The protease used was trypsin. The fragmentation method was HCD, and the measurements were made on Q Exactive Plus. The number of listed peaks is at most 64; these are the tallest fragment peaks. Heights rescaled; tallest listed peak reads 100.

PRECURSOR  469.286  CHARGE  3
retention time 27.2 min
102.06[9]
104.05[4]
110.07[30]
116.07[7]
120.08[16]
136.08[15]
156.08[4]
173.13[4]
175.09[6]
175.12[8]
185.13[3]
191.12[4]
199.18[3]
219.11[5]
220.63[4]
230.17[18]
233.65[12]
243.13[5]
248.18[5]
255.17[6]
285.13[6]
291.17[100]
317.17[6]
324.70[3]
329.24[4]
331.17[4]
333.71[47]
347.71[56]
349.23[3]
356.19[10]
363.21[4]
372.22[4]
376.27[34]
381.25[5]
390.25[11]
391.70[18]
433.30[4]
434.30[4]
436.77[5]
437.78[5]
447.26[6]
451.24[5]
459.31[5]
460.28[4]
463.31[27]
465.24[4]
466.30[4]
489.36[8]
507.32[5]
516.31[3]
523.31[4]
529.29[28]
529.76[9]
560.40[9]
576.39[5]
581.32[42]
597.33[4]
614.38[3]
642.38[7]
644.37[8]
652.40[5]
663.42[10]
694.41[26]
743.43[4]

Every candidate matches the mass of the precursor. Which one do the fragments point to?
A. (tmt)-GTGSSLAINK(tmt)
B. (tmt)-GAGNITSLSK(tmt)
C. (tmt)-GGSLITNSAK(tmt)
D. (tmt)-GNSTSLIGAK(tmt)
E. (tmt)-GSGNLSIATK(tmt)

(tmt)-GAGNITSLSK(tmt), candidate B. Per candidate, the matched b and y ions number 2 for A, 6 for B, 1 for C, 1 for D and 1 for E.

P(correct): 99%
Peak identities:
* 376.27 = y1
* 463.31 = y2
* 576.39 = y3
* 663.42 = y4
* 529.29 = b4
* 642.38 = b5
* 614.38 = a5
* 230.17 = cleaved tag